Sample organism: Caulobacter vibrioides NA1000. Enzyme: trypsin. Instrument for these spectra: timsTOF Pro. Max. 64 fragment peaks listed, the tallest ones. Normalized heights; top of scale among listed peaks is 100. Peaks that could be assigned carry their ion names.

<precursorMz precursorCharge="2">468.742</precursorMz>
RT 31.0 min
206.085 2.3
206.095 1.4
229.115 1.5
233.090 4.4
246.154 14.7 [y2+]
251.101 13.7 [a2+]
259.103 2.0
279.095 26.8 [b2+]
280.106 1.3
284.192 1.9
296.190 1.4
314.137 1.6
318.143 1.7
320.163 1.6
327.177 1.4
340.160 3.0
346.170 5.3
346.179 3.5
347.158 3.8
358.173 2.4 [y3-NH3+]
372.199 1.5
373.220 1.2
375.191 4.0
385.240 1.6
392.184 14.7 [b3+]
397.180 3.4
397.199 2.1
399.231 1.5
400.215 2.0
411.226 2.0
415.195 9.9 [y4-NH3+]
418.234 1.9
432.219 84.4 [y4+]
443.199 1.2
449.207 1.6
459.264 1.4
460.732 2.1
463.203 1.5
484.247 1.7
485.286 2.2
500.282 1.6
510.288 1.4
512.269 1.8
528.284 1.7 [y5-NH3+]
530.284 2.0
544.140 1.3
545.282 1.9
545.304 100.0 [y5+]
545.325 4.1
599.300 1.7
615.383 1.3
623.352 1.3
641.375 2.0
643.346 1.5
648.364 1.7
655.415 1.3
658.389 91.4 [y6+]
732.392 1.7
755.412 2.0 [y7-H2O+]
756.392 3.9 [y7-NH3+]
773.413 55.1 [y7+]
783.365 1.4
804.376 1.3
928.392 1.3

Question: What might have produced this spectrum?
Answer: YDLLGEAR 99%

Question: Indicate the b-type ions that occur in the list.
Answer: b2 and b3.

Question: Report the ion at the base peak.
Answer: m/z 545.304 is y5+: the last 5 residues (LGEAR), charge 1+.

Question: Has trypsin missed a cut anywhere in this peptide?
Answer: Count: 0.

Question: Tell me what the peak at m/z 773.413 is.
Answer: Assignment for m/z 773.413: y7+, i.e. the last 7 residues (DLLGEAR), charge 1+.